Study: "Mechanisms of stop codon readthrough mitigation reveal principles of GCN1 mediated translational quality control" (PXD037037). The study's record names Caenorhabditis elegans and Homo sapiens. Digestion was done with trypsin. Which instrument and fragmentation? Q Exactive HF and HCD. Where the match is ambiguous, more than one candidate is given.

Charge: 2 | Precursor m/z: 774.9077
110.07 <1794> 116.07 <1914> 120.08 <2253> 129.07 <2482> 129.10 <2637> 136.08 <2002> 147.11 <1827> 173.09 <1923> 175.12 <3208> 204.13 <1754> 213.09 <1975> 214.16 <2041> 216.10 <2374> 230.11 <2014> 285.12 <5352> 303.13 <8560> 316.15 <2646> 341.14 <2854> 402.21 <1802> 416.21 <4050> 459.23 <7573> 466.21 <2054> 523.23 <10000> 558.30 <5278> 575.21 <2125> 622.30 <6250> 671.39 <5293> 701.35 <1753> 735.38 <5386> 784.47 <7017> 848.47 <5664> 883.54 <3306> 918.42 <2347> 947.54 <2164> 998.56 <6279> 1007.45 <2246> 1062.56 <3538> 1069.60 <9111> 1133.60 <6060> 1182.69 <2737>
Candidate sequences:
- SSQIADVLLVGGM(ox)SR (0.99)
Mods: oxidation on M13
Elemental formula: C64H113N19O23S
Calculated monoisotopic mass: 1547.7977 Da
Error: +2.0 ppm
Bond coverage: 10 of 14
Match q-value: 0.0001
Precursor neutral mass: 1547.801 Da
Fragment matches: {"175.12": "y1", "216.10": "internal SQ", "285.12": "b3-H2O", "303.13": "b3", "402.21": "y4-CH4SO", "416.21": "b4", "459.23": "y5-CH4SO", "466.21": "y4", "523.23": "y5", "558.30": "y11-H2O²⁺", "622.30": "y6", "671.39": "y7-CH4SO", "701.35": "b7", "735.38": "y7", "784.47": "y8-CH4SO", "848.47": "y8", "883.54": "y9-CH4SO", "947.54": "y9", "998.56": "y10-CH4SO", "1062.56": "y10", "1069.60": "y11-CH4SO", "1133.60": "y11", "1182.69": "y12-CH4SO"}